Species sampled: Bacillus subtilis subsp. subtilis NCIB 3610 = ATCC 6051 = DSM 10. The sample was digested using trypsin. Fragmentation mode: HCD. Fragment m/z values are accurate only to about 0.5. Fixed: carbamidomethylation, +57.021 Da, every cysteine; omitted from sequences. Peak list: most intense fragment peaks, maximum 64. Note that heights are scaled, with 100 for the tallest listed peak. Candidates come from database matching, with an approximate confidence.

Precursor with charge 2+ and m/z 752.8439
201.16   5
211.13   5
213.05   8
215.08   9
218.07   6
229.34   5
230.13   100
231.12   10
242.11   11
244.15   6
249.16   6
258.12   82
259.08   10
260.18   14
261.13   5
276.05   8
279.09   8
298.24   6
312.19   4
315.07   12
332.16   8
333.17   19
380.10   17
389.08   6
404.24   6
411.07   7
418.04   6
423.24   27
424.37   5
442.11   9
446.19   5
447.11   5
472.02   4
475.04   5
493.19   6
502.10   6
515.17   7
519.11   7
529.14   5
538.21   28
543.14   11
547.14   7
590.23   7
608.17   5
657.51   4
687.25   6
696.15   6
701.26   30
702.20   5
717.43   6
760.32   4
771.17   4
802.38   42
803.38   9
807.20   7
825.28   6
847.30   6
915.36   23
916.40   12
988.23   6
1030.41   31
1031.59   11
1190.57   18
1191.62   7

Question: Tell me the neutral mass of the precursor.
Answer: The value is 1503.673 Da, the product of (m/z − 1.00728) and 2.

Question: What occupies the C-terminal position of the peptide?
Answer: Lysine, written K.

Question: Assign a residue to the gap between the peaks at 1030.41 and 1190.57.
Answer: Gap 160.16: cysteine (C) with carbamidomethylation, residue mass 160.03.

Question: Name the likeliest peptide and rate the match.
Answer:
1) AWGCDLTYDYIK | secure

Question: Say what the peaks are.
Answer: a2+ 230.13, y2-H2O+ 242.11, b2+ 258.12, y2+ 260.18, b3+ 315.07, y3+ 423.24, y3+ iso1 424.37, b4+ 475.04, y4+ 538.21, b5+ 590.23, y5+ 701.26, y5+ iso1 702.20, y11++ 717.43, y6+ 802.38, y6+ iso1 803.38, y7+ 915.36, y7+ iso1 916.40, y8+ 1030.41, y8+ iso1 1031.59, y9+ 1190.57, y9+ iso1 1191.62

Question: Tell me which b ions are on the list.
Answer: b2, b3, b4 and b5.

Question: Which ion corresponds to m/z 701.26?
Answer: The ion y5+ accounts for m/z 701.26: the last 5 residues (YDYIK), charge 1+.